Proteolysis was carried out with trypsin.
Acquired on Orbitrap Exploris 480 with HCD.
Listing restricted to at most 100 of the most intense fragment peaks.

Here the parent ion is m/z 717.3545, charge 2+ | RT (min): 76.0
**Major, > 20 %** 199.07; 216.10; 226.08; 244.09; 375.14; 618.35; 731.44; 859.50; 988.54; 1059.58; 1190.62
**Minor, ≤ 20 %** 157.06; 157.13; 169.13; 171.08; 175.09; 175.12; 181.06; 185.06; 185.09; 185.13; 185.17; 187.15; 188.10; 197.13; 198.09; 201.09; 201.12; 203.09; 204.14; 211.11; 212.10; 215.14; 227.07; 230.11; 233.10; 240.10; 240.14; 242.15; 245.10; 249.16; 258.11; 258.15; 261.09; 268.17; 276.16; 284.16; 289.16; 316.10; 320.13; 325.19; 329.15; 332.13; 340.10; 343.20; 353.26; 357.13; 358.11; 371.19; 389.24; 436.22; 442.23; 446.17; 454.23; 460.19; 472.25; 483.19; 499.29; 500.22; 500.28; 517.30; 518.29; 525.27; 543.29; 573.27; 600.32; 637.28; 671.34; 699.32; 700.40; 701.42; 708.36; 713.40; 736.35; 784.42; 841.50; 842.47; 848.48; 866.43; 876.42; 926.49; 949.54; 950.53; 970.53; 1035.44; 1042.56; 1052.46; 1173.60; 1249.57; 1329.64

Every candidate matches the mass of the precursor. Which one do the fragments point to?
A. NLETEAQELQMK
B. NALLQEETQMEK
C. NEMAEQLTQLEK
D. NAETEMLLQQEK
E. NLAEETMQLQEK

C, that is, NEMAEQLTQLEK. Per candidate, the matched b and y ions number 0 for A, 1 for B, 12 for C, 1 for D and 2 for E.

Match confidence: 99%
Labelled peaks: 175.09 = MA-CO internal | 187.15 = LT-CO internal | 197.13 = LT-H2O internal | 201.09 = AE internal | 203.09 = MA internal | 212.10 = TQ-H2O internal | 215.14 = LT internal | 216.10 = a2 | 226.08 = b2-H2O | 227.07 = b2-NH3 | 230.11 = TQ internal | 233.10 = EM-CO internal | 240.10 = EQ-H2O internal | 242.15 = QL internal | 244.09 = b2 | 258.11 = EQ internal | 258.15 = y2-H2O | 261.09 = EM internal | 276.16 = y2 | 325.19 = QLT-H2O internal | 329.15 = AEQ internal | 332.13 = EMA internal | 343.20 = QLT internal | 357.13 = b3-H2O | 358.11 = b3-NH3 | 375.14 = b3 | 389.24 = y3 | 442.23 = AEQL internal | 446.17 = b4 | 460.19 = MAEQ internal | 472.25 = EQLT internal | 499.29 = y4-H2O | 500.28 = y4-NH3 | 517.30 = y4 | 618.35 = y5 | 708.36 = prec-H2O^2 | 731.44 = y6 | 842.47 = y7-NH3 | 859.50 = y7 | 970.53 = y8-H2O | 988.54 = y8 | 1042.56 = y9-NH3 | 1059.58 = y9 | 1173.60 = y10-NH3 | 1190.62 = y10